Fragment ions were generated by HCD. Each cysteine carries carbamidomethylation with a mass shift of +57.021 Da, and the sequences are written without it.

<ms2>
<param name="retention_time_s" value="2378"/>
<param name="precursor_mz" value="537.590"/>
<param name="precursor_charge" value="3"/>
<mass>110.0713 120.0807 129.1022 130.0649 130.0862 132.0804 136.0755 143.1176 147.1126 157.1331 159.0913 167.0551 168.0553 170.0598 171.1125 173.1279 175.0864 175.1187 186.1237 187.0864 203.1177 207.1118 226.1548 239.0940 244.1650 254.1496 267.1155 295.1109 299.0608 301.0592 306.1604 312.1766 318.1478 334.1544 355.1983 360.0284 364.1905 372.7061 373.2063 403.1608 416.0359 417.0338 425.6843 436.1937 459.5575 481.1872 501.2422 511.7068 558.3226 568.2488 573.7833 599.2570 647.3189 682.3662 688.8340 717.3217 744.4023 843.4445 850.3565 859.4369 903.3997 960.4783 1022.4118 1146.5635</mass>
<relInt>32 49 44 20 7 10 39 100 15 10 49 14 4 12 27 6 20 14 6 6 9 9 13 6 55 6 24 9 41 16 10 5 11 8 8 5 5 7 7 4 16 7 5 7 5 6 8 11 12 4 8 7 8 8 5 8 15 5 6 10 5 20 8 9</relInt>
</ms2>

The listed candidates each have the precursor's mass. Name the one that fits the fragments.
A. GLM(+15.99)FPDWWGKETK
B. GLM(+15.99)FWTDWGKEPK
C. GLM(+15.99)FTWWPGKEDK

Option B, GLM(+15.99)FWTDWGKEPK. Number of matched b and y ions: 6 for A, 13 for B and 7 for C.

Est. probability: 0.90
What each peak is:
147.1126: y1
244.1650: y2
373.2063: y3
558.3226: y5
744.4023: y6
372.7061: y6++
859.4369: y7
960.4783: y8
1146.5635: y9
573.7833: y9++
647.3189: y10++
171.1125: b2
318.1478: b3
129.1022: y1-H2O
130.0862: y1-NH3
226.1548: y2-H2O
355.1983: y3-H2O
364.1905: y6-NH3++
254.1496: b3-CH4SO
143.1176: a2
186.1237: int. GK
267.1155: int. M(+15.99)F-CO
295.1109: int. M(+15.99)F
306.1604: int. FW-CO
334.1544: int. FW
403.1608: int. WTD
481.1872: int. M(+15.99)FW
501.2422: int. WGKE
120.0807: Imm-F
159.0913: Imm-W